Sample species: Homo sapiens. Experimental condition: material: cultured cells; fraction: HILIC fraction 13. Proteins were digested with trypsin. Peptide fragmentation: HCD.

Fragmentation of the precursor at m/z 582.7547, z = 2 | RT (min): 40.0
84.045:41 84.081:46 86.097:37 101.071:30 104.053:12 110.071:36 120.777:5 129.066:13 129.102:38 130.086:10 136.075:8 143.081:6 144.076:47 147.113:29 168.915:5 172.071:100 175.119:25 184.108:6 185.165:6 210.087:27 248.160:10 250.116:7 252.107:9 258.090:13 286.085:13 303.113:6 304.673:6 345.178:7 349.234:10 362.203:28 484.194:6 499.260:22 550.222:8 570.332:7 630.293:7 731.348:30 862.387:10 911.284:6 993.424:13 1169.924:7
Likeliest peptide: [Carbamyl]-QMMTMHNTK - secure
Precursor error: +5.4 ppm
Bonds covered: 8 of 8
Protein match: ATP synthase F(0) complex subunit a (MT-ATP6, P00846)
Protein positions: 56-64
Species: Homo sapiens
Ions assigned: 147.113: y1 | 248.160: y2 | 362.203: y3 | 499.260: y4 | 630.293: y5 | 731.348: y6 | 862.387: y7 | 993.424: y8 | 172.071: b1 | 303.113: b2 | 129.102: y1-H2O | 130.086: y1-NH3 | 345.178: y3-NH3 | 286.085: b2-NH3 | 144.076: a1 | 252.107: HN internal | 484.194: TMHN internal | 84.045: Q-NH3 immonium | 84.081: K-NH3 immonium | 101.071: Q immonium | 104.053: M immonium | 110.071: H immonium